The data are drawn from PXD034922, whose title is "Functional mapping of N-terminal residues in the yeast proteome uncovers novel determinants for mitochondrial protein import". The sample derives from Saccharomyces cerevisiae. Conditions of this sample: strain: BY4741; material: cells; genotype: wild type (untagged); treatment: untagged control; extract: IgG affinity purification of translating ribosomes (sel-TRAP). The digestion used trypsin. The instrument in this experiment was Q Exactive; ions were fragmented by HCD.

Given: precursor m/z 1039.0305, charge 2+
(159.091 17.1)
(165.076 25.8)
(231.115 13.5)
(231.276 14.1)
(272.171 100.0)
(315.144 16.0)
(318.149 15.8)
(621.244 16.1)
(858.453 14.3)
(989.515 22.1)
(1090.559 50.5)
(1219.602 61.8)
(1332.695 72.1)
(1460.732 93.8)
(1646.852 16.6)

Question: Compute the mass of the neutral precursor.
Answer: Result 2076.046 Da; calc: (m/z − 1.00728) × 2.

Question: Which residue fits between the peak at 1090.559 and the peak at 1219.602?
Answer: Difference 129.043, in line with glutamate (E) (residue mass 129.043).

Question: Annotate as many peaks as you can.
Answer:
* 272.171 = y2 +PR
* 989.515 = y8
* 1090.559 = y9 +T
* 1219.602 = y10 +E
* 1332.695 = y11 +L
* 1460.732 = y12 +Q
* 1646.852 = y13 +W
* 231.115 = b2 +VM
* 318.149 = b3 +S
* 858.453 = b7
* 315.144 = int. WQ
* 159.091 = imm(W)

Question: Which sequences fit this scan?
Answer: VMSLWQLETNSQQFLPR (very high, 99%)

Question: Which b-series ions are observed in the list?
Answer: b2, b3 and b7.